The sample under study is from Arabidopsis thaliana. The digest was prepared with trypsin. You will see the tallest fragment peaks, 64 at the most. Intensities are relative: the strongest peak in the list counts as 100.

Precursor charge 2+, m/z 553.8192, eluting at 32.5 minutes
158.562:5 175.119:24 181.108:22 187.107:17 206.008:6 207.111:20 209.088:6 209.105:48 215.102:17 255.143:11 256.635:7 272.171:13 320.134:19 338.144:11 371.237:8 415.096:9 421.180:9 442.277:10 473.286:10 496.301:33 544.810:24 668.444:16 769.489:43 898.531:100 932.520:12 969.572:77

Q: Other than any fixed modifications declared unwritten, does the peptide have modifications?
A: None.

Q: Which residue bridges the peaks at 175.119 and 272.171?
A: Spacing 97.052 -> proline (P), residue mass 97.053.

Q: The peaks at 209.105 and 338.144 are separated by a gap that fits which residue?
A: The interval measures 129.039 and matches glutamate (E), residue mass 129.043.

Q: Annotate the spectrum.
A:
175.119 → y1
272.171 → y2
371.237 → y3
442.277 → y4
668.444 → y6
769.489 → y7
898.531 → y8
969.572 → y9
209.105 → b2
338.144 → b3
932.520 → b9
255.143 → y2-NH3
320.134 → b3-H2O
421.180 → b4-H2O
181.108 → a2
544.810 → parent-H2O 2+

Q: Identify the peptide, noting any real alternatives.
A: HAETILAVPR - 99%

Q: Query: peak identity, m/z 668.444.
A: m/z 668.444: y6, the last 6 residues (ILAVPR), charge 1+.